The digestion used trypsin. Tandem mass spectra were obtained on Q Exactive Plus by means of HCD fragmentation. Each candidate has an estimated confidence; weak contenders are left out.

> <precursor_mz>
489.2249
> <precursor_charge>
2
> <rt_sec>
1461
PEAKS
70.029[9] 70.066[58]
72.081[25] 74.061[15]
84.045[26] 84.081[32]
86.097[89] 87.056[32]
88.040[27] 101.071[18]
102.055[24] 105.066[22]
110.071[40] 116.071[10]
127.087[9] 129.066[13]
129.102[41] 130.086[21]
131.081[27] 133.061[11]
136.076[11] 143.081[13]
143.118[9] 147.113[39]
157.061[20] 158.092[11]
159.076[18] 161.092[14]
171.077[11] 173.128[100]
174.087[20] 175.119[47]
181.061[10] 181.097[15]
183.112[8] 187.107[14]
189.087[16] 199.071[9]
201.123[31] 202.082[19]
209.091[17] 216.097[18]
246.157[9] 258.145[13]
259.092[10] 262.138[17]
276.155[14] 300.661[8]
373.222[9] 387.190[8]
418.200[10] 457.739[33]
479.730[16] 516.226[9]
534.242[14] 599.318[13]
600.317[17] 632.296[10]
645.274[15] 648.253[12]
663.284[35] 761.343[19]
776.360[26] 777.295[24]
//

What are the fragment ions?
imm(L/I) at 86.097, y1-H2O at 129.102, y1 at 147.113, y5 at 663.284, a1 at 87.056, imm(K-NH3) at 84.081, y6 at 776.360, imm(E-H2O) at 84.045, imm(E) at 102.055, y1-NH3 at 130.086, a2 at 174.087, b2 at 202.082, y5-H2O at 645.274, y2 at 276.155, y4 at 534.242, y2-H2O at 258.145, y4-H2O at 516.226, y3-H2O at 387.190

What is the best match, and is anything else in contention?
NSIEEEEK
Confidence in the match: 99%
Could also be: n/a

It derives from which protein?
Proton myo-inositol cotransporter (Slc2a13, Q3UHK1), residues 286 to 293.